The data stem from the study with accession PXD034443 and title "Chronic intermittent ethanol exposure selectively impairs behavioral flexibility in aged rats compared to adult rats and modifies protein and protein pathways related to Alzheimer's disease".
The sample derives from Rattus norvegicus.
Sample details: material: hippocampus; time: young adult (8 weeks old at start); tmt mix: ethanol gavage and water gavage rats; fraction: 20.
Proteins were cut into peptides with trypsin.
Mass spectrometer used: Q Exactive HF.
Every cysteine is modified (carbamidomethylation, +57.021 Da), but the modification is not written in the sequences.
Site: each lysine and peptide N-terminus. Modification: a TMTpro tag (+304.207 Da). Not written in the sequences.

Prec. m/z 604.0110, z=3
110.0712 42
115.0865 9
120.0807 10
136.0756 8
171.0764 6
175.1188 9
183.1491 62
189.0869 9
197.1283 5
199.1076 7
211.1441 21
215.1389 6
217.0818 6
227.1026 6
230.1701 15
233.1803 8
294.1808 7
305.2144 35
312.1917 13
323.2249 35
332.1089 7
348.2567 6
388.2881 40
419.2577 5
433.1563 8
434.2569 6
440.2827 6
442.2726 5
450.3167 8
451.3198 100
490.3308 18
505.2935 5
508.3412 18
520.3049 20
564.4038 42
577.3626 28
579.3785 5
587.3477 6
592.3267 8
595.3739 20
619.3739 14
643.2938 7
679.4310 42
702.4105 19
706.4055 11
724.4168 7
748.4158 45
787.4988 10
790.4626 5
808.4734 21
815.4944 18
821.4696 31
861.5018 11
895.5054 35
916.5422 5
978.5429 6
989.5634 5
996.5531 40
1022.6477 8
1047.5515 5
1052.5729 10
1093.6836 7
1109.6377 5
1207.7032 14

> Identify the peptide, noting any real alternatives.
NTVELQPESGK, probability 99%

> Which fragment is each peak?
451.3198  y1
508.3412  y2
595.3739  y3
724.4168  y4
821.4696  y5
419.2577  b1
520.3049  b2
619.3739  b3
748.4158  b4
861.5018  b5
989.5634  b6
490.3308  y2-18
577.3626  y3-18
706.4055  y4-18
305.2144  cleaved tag

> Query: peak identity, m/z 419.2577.
mz=419.2577; ion=b1; description=the first residue (N), charge 1+